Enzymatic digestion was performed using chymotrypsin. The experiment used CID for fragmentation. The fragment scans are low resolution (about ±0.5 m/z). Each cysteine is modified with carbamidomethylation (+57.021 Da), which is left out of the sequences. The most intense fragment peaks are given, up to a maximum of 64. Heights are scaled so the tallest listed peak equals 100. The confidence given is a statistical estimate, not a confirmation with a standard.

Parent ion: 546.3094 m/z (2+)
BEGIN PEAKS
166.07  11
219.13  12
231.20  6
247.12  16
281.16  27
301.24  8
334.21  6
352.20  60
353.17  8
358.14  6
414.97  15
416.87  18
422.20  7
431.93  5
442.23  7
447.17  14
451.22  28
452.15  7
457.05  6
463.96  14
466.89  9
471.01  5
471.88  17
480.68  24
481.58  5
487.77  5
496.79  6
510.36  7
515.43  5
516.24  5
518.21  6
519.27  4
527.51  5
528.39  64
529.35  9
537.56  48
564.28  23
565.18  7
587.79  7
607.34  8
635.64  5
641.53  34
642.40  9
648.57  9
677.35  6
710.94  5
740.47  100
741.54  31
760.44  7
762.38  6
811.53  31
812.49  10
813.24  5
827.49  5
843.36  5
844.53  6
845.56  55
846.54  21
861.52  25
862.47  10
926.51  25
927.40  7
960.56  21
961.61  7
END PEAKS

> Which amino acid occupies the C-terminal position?
Phenylalanine, i.e. F.

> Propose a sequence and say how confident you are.
1) GASKALLVADF [99%]

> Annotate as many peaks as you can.
166.07 -> y1, 281.16 -> y2, 352.20 -> y3, 451.22 -> y4, 564.28 -> y5, 677.35 -> y6, 528.39 -> b6, 641.53 -> b7, 740.47 -> b8, 811.53 -> b9, 926.51 -> b10, 463.96 -> b10 2+, 334.21 -> y3-H2O, 510.36 -> b6-H2O, 537.56 -> parent-H2O 2+, 353.17 -> y3 isotope, 452.15 -> y4 isotope, 529.35 -> b6 isotope, 565.18 -> y5 isotope, 642.40 -> b7 isotope, 741.54 -> b8 isotope, 812.49 -> b9 isotope, 927.40 -> b10 isotope

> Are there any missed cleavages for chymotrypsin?
After L6 and L7; 2 in total.

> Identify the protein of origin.
IgGFc-binding protein (FCGBP, Q9Y6R7), residues 1777 to 1787.

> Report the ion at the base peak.
m/z 740.47 = b8; the first 8 residues (GASKALLV), charge 1+.